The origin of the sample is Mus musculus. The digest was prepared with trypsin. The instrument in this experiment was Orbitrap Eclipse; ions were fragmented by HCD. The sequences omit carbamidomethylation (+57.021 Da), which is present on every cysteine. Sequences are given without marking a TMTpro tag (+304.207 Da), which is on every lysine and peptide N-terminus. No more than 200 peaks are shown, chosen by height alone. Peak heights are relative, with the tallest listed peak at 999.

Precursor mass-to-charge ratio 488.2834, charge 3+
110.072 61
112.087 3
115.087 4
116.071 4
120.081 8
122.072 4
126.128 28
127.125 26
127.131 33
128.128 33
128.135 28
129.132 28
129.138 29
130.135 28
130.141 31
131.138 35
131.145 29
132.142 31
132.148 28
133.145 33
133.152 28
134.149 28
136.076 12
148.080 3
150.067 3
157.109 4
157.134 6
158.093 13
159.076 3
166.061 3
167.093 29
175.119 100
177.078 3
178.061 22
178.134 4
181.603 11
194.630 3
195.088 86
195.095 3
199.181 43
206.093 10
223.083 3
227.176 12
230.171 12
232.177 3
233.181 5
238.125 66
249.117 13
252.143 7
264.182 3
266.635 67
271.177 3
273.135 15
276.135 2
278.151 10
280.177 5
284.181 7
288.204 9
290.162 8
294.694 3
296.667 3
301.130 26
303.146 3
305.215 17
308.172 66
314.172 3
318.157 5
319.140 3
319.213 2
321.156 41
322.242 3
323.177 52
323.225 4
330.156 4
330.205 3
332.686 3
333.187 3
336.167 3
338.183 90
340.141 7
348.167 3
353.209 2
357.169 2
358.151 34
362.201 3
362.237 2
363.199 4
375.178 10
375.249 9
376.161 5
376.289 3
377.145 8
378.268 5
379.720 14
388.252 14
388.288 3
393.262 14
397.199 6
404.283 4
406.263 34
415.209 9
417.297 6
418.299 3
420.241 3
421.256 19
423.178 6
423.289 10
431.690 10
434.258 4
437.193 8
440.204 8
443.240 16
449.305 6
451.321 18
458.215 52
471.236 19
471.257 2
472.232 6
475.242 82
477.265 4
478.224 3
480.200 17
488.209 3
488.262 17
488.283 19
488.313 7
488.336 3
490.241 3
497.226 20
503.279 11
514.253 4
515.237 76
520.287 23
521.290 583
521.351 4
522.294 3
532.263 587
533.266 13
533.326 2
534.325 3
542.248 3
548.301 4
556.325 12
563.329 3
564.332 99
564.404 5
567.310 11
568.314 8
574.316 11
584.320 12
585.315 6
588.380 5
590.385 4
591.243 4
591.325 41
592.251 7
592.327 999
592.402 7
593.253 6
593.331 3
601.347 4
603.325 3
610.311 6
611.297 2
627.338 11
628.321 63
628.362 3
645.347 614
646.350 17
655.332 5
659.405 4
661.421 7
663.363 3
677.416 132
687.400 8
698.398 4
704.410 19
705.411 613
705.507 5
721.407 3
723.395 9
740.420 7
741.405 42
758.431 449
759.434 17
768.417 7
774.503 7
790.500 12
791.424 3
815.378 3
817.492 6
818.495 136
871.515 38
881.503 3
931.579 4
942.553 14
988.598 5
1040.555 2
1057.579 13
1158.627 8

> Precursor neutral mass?
By the relation M = (m/z − 1.00728) × 3, M is 1461.828 Da.

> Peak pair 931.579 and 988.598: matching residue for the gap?
The match is glycine (G): gap 57.019, residue mass 57.021.

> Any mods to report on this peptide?
No, nothing to report.

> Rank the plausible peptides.
TDAILLGHYR
Probability: 99%

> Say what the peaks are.
immonium H: 110.07
immonium R-NH3: 112.09
tag reporter: 126.13
tag reporter: 127.13
tag reporter: 127.13
tag reporter: 128.13
tag reporter: 128.14
tag reporter: 129.13
tag reporter: 129.14
tag reporter: 130.14
tag reporter: 130.14
tag reporter: 131.14
tag reporter: 131.15
tag reporter: 132.14
tag reporter: 132.15
tag reporter: 133.15
tag reporter: 133.15
tag reporter: 134.15
immonium Y: 136.08
y1-H2O: 157.11
y1-NH3: 158.09
int(GH-CO): 167.09
y1: 175.12
int(GH): 195.09
int(IL-CO): 199.18
int(IL): 227.18
y3^2: 238.13
y4^2: 266.64
int(HY-CO): 273.14
int(HY): 301.13
tag ion: 305.22
int(LGH): 308.17
y2-NH3: 321.16
y5^2: 323.18
y2: 338.18
int(GHY): 358.15
a1: 378.27
y6^2: 379.72
b1: 406.26
int(LLGH): 421.26
y3-NH3: 458.22
int(LGHY): 471.24
y3: 475.24
parent^3: 488.28
b2-H2O: 503.28
y4-H2O: 514.25
y4-NH3: 515.24
y9-H2O^2: 520.29
b2: 521.29
b2 13C: 522.29
y4: 532.26
y4 13C: 533.27
b8^2: 563.33
a3: 564.33
b3-H2O: 574.32
b3: 592.33
b3 13C: 593.33
y5-NH3: 628.32
y5: 645.35
y5 13C: 646.35
a4: 677.42
b4-H2O: 687.40
b4: 705.41
y6-NH3: 741.41
y6: 758.43
y6 13C: 759.43
a5: 790.50
b5: 818.50
y7: 871.52
b6: 931.58
y8: 942.55
b7: 988.60
y9-NH3: 1040.56
y9: 1057.58